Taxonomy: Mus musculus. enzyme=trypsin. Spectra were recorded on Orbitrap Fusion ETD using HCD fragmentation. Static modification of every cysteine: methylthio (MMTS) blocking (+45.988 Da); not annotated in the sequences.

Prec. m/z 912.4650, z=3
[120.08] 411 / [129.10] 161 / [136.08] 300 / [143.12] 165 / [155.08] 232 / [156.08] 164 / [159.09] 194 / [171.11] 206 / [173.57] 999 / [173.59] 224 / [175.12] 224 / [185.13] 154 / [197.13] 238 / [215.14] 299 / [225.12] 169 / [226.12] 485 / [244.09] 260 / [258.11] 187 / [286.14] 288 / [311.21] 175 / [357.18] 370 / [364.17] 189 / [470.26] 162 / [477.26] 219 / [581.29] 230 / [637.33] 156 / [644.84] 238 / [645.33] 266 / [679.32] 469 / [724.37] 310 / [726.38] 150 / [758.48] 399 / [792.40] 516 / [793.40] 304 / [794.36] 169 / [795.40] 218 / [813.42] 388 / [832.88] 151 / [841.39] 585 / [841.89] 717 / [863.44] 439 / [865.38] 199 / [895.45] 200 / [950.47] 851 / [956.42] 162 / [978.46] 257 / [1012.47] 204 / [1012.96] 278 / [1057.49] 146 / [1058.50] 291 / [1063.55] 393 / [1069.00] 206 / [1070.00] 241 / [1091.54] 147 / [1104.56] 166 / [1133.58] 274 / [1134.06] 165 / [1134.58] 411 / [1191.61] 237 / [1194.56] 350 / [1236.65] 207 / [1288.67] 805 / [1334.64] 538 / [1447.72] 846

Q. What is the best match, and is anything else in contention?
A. VADALANAAGHLDDLPGALSALSDLHAH - confident

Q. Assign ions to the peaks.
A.
| m/z | ion |
|---|---|
| 156.08 | y1 |
| 364.17 | y3 |
| 477.26 | y4 |
| 679.32 | y6 |
| 792.40 | y7 |
| 863.44 | y8 |
| 950.47 | y9 |
| 1063.55 | y10 |
| 1191.61 | y12 |
| 1288.67 | y13 |
| 644.84 | y13^2 |
| 171.11 | b2 |
| 286.14 | b3 |
| 357.18 | b4 |
| 470.26 | b5 |
| 726.38 | b8 |
| 1334.64 | b14 |
| 1447.72 | b15 |
| 724.37 | b15^2 |
| 637.33 | b7-H2O |
| 143.12 | a2 |
| 155.08 | int PG |
| 185.13 | int AL |
| 226.12 | int PGA |
| 258.11 | int ADA |
| 645.33 | y13^2+i |